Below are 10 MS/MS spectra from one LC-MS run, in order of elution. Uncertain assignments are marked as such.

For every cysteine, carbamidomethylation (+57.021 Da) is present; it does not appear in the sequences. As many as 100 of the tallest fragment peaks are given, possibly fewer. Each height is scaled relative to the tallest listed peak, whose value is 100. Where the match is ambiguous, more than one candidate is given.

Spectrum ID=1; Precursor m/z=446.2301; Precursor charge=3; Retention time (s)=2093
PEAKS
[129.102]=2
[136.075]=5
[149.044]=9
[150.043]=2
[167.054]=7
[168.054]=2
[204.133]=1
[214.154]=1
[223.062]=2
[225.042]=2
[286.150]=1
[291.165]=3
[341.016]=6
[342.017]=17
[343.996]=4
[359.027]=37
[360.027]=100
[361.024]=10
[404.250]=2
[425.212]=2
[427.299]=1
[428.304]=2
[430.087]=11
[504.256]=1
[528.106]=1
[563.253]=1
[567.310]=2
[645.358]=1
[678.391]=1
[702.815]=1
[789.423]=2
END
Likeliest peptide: NPESLTGAYLSGK, probability 90%
Modifications: none; Taxon: Mycolicibacterium smegmatis; Order not shown by the fragments: N1-A8, G12-K13
Peak assignments:
129.102	y1-H2O+
136.075	Imm-Y
204.133	y2+
291.165	y3+
404.250	y4+
567.310	y5+

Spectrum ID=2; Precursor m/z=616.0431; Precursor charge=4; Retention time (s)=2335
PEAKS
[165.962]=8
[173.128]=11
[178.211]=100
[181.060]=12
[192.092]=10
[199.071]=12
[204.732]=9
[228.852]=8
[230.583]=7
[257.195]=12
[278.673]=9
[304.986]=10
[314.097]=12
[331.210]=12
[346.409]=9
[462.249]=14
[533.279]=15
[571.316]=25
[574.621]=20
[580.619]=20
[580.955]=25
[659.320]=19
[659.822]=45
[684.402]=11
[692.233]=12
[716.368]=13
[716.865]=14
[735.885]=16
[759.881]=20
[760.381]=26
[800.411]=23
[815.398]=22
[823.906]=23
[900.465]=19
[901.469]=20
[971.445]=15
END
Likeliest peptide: ESDGDGTTVESEHKLTEIAMGVR, probability 90%
Modifications: none; Order not shown by the fragments: E1-T7, T8-V9, S11-I18, G21-R23
Peak assignments:
199.071	b2-H2O+
314.097	b3-H2O+
331.210	y3+
462.249	y4+
533.279	y5+
735.885	y13++
800.411	y14++
900.465	y16++

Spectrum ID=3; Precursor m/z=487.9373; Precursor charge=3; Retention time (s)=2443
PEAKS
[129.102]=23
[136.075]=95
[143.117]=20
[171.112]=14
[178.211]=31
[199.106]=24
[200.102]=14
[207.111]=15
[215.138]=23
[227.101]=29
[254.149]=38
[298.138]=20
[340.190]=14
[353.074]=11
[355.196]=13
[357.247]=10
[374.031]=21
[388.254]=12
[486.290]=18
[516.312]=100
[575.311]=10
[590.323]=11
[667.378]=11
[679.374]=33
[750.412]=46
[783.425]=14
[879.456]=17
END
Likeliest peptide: ASLITPEAYGAAVAK, probability 90%
Modifications: none; Order not shown by the fragments: A1-T5, G10-A11, A12-K15
Peak assignments:
129.102	y1-H2O+
136.075	Imm-Y
143.117	internal-AV-CO
171.112	internal-AV
199.106	internal-TP
200.102	internal-GAA
215.138	internal-IT
227.101	internal-PE
254.149	b3-H2O+
298.138	internal-PEA
340.190	y7++
388.254	y4+
486.290	b5+
516.312	y6+
679.374	y7+
750.412	y8+
783.425	b8+
879.456	y9+

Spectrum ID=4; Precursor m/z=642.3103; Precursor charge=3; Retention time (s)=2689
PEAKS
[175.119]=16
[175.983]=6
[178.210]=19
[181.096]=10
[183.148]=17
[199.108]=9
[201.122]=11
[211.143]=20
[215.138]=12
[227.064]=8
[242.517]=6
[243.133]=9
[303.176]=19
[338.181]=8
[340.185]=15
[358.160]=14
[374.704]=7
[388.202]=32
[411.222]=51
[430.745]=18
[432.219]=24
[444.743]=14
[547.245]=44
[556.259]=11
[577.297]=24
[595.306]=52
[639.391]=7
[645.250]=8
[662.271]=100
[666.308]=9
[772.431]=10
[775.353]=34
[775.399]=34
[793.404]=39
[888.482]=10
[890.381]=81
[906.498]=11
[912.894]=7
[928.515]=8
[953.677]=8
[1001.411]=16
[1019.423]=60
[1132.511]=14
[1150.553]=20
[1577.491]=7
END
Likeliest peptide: PLEAPSPTLEDLDDEQR, probability 99%
Modifications: none; Order not shown by the fragments: P1-L2, P5-S6, P7-T8
Peak assignments:
175.119	y1+
181.096	internal-PT-H2O
183.148	a2+
199.108	internal-PT
211.143	b2+
215.138	internal-TL
243.133	internal-LE
303.176	y2+
340.185	b3+
358.160	internal-LED
411.222	b4+
432.219	y3+
547.245	y4+
556.259	internal-PTLED
577.297	b6-H2O+
595.306	b6+
645.250	y5-NH3+
662.271	y5+
775.353	y6+
775.399	b8-H2O+
793.404	b8+
888.482	b9-H2O+
890.381	y7+
906.498	b9+
1001.411	y8-H2O+
1019.423	y8+
1132.511	y9+
1150.553	b11+

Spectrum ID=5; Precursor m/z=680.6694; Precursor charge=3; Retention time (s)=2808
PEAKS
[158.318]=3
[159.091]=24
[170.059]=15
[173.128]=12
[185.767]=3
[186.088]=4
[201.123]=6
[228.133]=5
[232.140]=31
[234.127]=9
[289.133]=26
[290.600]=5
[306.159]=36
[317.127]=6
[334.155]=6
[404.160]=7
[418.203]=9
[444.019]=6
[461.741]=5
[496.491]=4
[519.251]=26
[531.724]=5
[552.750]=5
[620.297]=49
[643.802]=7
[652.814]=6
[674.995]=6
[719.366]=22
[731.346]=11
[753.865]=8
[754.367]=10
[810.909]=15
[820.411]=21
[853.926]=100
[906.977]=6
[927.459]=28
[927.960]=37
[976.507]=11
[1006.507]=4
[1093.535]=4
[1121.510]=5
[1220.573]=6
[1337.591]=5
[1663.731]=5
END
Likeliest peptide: WFSLCRVDGVTVTTADGR, probability 99%
Modifications: only the fixed ones; Taxon: Mycolicibacterium smegmatis; Order not shown by the fragments: S3-L4, C5-D8, A15-D16, G17-R18
Peak assignments:
159.091	Imm-W
173.128	internal-SL-CO
201.123	internal-SL
232.140	y2+
306.159	a2+
334.155	b2+
418.203	y4+
519.251	y5+
552.750	b9-NH3++
620.297	y6+
674.995	parent-NH3+++
719.366	y7+
753.865	y14++
754.367	y14++ 13C
820.411	y8+
853.926	y16++
927.459	y17++
927.960	y17++ 13C
976.507	y10+
1121.510	b9+
1220.573	b10+

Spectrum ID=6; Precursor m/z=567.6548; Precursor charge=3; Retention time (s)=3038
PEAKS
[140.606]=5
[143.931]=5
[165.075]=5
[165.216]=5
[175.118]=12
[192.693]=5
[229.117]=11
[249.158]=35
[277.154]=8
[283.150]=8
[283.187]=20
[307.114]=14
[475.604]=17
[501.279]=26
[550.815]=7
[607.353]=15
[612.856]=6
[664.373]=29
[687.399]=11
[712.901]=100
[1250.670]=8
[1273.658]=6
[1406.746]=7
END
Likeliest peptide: YIPNLVPRPFTLDR, probability 90%
Modifications: none; Taxon: Mycolicibacterium smegmatis; Order not shown by the fragments: Y1-I2, P7-D13
Peak assignments:
175.118	y1+
229.117	internal-LD
249.158	a2+
277.154	b2+
475.604	y12+++
501.279	y8++
550.815	y9++
607.353	y10++
664.373	y11++
712.901	y12++

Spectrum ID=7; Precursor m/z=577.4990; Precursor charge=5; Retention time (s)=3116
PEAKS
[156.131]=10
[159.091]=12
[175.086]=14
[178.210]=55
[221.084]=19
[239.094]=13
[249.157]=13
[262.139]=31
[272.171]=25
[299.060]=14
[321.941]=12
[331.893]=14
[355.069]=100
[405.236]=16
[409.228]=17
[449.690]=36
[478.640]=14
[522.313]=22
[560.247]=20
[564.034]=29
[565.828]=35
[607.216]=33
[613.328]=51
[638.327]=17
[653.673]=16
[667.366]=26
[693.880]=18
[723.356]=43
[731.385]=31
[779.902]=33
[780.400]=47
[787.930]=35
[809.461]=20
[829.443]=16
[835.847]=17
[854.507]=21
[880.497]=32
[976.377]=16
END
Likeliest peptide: ALGHTSATLVGHADGGLVCWATSVLHPR, probability 90%
Modifications: only the fixed ones; Taxon: Mycolicibacterium smegmatis; Order not shown by the fragments: A1-A7, T8-G16, C19-W20, T22-V24, P27-R28
Peak assignments:
159.091	Imm-W
272.171	y2+
405.236	y7++
409.228	y3+
522.313	y4+
638.327	b7+
723.356	b16++
779.902	b17++
780.400	b17++ 13C
809.461	y7+
829.443	b18++
880.497	y8+

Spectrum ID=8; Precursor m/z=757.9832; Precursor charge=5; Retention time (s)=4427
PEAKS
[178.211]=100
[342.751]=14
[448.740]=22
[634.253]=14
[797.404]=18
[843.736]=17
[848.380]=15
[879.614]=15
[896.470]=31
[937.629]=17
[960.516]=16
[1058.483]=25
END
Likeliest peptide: KEVDPDLVVPDPELTLAEGAVAPWSVGQSAEYFTR, probability 60%
Peak assignments:
448.740	b8++
797.404	b7+
896.470	b8+
1058.483	y9+

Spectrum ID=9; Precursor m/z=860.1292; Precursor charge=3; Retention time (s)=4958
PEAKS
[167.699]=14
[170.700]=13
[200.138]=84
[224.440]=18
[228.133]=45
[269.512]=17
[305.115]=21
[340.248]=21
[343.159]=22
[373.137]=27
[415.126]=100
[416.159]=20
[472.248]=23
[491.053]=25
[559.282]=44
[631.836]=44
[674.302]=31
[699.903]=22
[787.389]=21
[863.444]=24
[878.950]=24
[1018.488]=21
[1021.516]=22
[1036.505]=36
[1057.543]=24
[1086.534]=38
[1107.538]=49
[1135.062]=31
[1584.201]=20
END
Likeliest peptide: LVRPADVDELTAVLGELLDSPAER, probability 90%
Modifications: none; Taxon: Mycolicibacterium smegmatis; Order not shown by the fragments: L1-A5, D6-L14, G15-L17, P21-R24
Peak assignments:
472.248	y4+
559.282	y5+
631.836	b12-H2O++
674.302	y6+
787.389	y7+
1021.516	y19++
1086.534	y10+

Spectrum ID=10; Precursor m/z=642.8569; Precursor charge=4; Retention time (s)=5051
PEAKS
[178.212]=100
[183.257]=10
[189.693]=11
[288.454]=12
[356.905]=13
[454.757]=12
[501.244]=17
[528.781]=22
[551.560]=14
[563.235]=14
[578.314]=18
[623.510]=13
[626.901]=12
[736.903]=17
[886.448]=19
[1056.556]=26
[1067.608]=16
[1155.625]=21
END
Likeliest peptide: KGSALVPSWVAFAVVGLLEQHFGR, probability 60%
Peak assignments:
528.781	y9++
578.314	y10++
736.903	y13++
886.448	y7+
1056.556	y9+
1155.625	y10+

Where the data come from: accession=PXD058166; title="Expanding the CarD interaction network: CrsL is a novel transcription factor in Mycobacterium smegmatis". Species of origin: Mycolicibacterium smegmatis. Anti-FLAG M2 resin immunoprecipitation from lysates, elution with 3x FLAG peptide, tryptic digestion; nanoLC on Acclaim PepMap100 50 cm column coupled to Orbitrap Fusion Lumos, label-free. Protease used: trypsin. Instrument = Orbitrap Fusion Lumos; fragmentation = HCD.